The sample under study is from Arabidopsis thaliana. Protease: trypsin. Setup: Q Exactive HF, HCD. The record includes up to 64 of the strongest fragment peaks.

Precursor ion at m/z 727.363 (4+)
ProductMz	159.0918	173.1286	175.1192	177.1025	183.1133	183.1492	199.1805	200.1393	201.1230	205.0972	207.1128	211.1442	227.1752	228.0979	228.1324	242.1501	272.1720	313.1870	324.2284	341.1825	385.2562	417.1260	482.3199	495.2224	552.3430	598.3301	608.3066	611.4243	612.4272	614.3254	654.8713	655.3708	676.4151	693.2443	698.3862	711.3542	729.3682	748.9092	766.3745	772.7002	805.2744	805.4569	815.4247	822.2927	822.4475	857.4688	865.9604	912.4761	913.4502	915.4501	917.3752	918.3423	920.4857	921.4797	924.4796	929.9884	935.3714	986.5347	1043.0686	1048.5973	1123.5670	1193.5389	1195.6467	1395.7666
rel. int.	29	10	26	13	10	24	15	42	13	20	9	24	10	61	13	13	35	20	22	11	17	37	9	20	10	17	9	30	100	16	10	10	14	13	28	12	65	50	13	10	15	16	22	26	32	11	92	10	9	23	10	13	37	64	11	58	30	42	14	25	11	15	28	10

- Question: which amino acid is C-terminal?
  Arginine, written R.

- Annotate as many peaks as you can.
  173.1286 is internal SL-CO, 175.1192 is y1, 177.1025 is a2, 183.1133 is internal SL-H2O, 183.1492 is internal IP-CO, 199.1805 is internal LL-CO, 201.1230 is internal SL, 205.0972 is b2, 211.1442 is internal IP, 227.1752 is internal LL, 242.1501 is internal LQ, 272.1720 is y2, 385.2562 is y3, 598.3301 is y9++, 654.8713 is y10++, 655.3708 is y10++ isotope, 676.4151 is y5, 693.2443 is b7, 698.3862 is y11++, 748.9092 is y12++, 805.4569 is y6, 822.2927 is b8, 822.4475 is y13++, 865.9604 is y14++, 918.3423 is b9-NH3, 920.4857 is y7, 921.4797 is y15-NH3++, 929.9884 is y15++, 935.3714 is b9, 986.5347 is y16++, 1043.0686 is y17++, 1195.6467 is y9, 1395.7666 is y11

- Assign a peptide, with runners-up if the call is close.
  1) FGGSDNDELLQSFTSLFKDEYKIPR 99%

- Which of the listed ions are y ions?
  y1, y2, y3, y5, y6, y7, y9, y10, y11, y12, y13, y14, y15, y16 and y17.